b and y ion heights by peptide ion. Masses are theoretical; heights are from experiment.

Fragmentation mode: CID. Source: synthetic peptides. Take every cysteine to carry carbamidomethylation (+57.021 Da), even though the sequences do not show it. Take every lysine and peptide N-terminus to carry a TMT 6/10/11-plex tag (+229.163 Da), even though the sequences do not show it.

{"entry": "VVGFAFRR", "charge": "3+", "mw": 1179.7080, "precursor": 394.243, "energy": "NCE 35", "mass_to_charge": [166.114,175.119,239.648,275.166,329.239,331.220,348.701,377.211,426.746,428.307,478.288,485.328,503.805,549.326,632.397,696.394,703.434,753.415,850.502,852.484], "intensity": [1,49,8,21,22,8,8,9,31,15,17,100,61,10,43,2,16,2,7,4], "assignment": ["y2++","y1+","y3++","y4++","b1+","y2+","y5++","y6++","y7++","b2+","y3+","b3+","b7++","y4+","b4+","y5+","b5+","y6+","b6+","y7+"]}

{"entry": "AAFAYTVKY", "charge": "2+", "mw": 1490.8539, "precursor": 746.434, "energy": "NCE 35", "mass_to_charge": [301.207,372.244,519.313,539.339,590.350,638.407,655.897,739.455,753.413,854.461,902.518,953.529,973.556,1120.624,1191.661], "intensity": [18,23,34,28,36,13,100,15,10,17,32,12,36,28,22], "assignment": ["b1+","b2+","b3+","y2+","b4+","y3+","b8++","y4+","b5+","b6+","y5+","b7+","y6+","y7+","y8+"]}

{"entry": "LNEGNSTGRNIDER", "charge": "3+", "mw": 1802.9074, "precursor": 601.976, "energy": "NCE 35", "mass_to_charge": [175.119,304.162,343.254,457.297,579.807,586.340,636.828,643.361,646.315,693.370,731.337,750.884,757.404,802.417,815.405,844.436,1158.606], "intensity": [4,91,2,2,4,7,3,1,2,3,1,100,2,1,22,1,2], "assignment": ["y1+","y2+","b1+","b2+","b9++","b3+","b10++","b4+","y5+","b11++","y13++","b12++","b5+","y6+","b13++","b6+","b9+"]}

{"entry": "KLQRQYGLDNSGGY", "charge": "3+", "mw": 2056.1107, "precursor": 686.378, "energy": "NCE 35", "mass_to_charge": [239.103,294.218,296.124,350.760,383.156,414.789,492.840,497.199,556.869,612.226,638.401,666.911,700.512,723.453,780.967,828.571,837.988,881.504,910.015,938.526], "intensity": [9,3,3,3,6,3,6,15,9,3,12,9,3,24,100,6,47,32,44,56], "assignment": ["y2+","b1++","y3+","b2++","y4+","b3++","b4++","y5+","b5++","y6+","b6++","b7++","b2+","b8++","b9++","b3+","b10++","b11++","b12++","b13++"]}

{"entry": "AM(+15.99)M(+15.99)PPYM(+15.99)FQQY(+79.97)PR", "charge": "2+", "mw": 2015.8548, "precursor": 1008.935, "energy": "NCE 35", "mass_to_charge": [301.207,448.243,515.201,595.278,614.746,643.260,663.273,692.331,711.799,771.319,785.317,789.384,858.835,918.387,952.447,1065.422,1099.482,1228.486,1246.551,1325.538,1374.609,1422.591,1502.668,1569.627,1716.662,1745.698,1842.750], "intensity": [11,27,13,61,1,6,3,5,9,3,2,2,3,36,36,17,19,12,16,23,17,100,8,7,8,6,3], "assignment": ["b1+","b2+","y3+","b3+","y8++","y4+","y9++","b4+","y10++","y5+","y11++","b5+","y12++","y6+","b6+","y7+","b7+","y8+","b8+","y9+","b9+","y10+","b10+","y11+","y12+","b11+","b12+"]}

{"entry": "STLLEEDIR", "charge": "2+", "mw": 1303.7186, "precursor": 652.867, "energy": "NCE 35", "mass_to_charge": [288.203,317.202,403.230,418.250,531.334,532.273,773.461,774.399,887.483,902.503,988.531,1017.530,1130.614], "intensity": [53,1,1,1,4,4,8,3,1,5,2,100,4], "assignment": ["y2+","b1+","y3+","b2+","b3+","y4+","b5+","y6+","y7+","b6+","y8+","b7+","b8+"]}

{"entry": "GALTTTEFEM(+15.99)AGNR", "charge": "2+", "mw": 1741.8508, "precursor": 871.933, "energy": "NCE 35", "mass_to_charge": [471.313,840.367,903.498,1179.609], "intensity": [1,100,2,1], "assignment": ["b3+","y7+","b7+","b9+"]}

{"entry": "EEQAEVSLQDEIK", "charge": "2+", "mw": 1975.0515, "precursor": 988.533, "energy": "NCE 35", "mass_to_charge": [359.213,376.276,488.255,489.360,616.314,618.402,645.361,687.351,733.429,744.909,816.394,861.488,915.462,1002.494,1061.604,1115.578,1160.672,1243.637,1289.715,1358.664,1360.752,1487.706,1488.811,1600.790,1617.853], "intensity": [18,44,27,32,42,78,1,38,25,3,100,17,56,25,71,16,52,17,24,75,25,25,22,22,11], "assignment": ["b1+","y1+","b2+","y2+","b3+","y3+","y9++","b4+","y4+","y11++","b5+","y5+","b6+","b7+","y7+","b8+","y8+","b9+","y9+","b10+","y10+","b11+","y11+","b12+","y12+"]}

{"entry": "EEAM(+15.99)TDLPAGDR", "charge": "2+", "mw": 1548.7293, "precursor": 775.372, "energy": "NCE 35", "mass_to_charge": [488.255,515.257,628.341,743.368,922.403,1035.487,1375.625], "intensity": [1,2,21,100,13,2,2], "assignment": ["b2+","y5+","y6+","y7+","b6+","b7+","b11+"]}

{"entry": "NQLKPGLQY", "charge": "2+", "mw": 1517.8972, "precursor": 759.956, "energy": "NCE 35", "mass_to_charge": [310.140,344.213,472.272,520.337,548.848,577.298,585.356,605.390,669.419,934.556,942.614,1047.640,1096.688,1175.699,1209.772], "intensity": [2,11,83,3,23,56,22,44,85,25,100,10,2,7,6], "assignment": ["y2+","b1+","b2+","b5++","b6++","y5+","b3+","b7++","b8++","y6+","b4+","y7+","b6+","y8+","b7+"]}

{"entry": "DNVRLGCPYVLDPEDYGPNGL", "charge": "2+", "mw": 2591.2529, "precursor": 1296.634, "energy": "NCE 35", "mass_to_charge": [457.241,620.304,702.369,816.424,929.472,961.426,986.985,1068.517,1097.028,1124.539,1189.537,1202.576,1231.086,1403.730,1516.814,1631.841,1972.964], "intensity": [5,5,2,19,5,40,21,5,5,7,5,5,7,5,12,100,7], "assignment": ["y5+","y6+","b10++","b12++","b14++","y9+","b15++","b16++","b17++","y20++","y11+","b19++","b20++","b10+","b11+","b12+","b15+"]}